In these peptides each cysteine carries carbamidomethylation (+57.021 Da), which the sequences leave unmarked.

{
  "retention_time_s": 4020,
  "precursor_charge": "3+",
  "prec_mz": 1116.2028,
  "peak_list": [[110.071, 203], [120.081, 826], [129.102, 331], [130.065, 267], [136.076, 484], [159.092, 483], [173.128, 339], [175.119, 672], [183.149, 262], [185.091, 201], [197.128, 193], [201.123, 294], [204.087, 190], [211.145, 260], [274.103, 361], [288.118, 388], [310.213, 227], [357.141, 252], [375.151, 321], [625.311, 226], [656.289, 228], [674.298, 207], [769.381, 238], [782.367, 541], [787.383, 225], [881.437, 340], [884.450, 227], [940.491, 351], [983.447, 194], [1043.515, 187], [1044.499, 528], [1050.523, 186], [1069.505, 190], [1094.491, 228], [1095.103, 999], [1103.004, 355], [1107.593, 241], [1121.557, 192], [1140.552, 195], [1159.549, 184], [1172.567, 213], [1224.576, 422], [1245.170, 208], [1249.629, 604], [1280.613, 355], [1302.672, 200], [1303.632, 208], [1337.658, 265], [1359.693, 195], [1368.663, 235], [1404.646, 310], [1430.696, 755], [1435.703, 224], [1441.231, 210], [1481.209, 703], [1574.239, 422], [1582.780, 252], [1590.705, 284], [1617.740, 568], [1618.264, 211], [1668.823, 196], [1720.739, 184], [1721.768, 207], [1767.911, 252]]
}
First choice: ISGETGEILEILEDKEGETMQYVSEVYER [90%]
Chemical formula: C144H228N34O55S; Calculated monoisotopic mass: 3345.5810 Da; Precursor error: +1.7 ppm; Matched intensity: 36%; Bonds covered: 12 of 28; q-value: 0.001; Neutral mass: 3345.587 Da
Fragment assignments:
136.076 → imm. Y
173.128 → a2
175.119 → y1
201.123 → b2
274.103 → int(SGE)
288.118 → int(GET)
375.151 → int(SGET)
656.289 → b7-H2O
674.298 → b7
782.367 → y6
787.383 → b8
881.437 → y7
1044.499 → y8
1094.491 → y18-NH3 2+
1103.004 → y18 2+
1159.549 → y19 2+
1172.567 → y9
1224.576 → b22-H2O 2+
1280.613 → y21 2+
1404.646 → y11
1590.705 → y13

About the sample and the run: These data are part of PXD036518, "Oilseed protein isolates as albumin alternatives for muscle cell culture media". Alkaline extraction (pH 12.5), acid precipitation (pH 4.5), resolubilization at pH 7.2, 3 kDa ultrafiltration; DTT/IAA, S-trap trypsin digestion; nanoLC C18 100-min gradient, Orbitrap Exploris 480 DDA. Sample details: organism: Brassica napus; material: rapeseed protein isolate; extract: alkaline extraction, acid precipitation, soluble at pH 7.2, ultrafiltration 3 kDa. The peptides result from digestion with trypsin. Mass spectrometer Orbitrap Exploris 480, fragmentation HCD.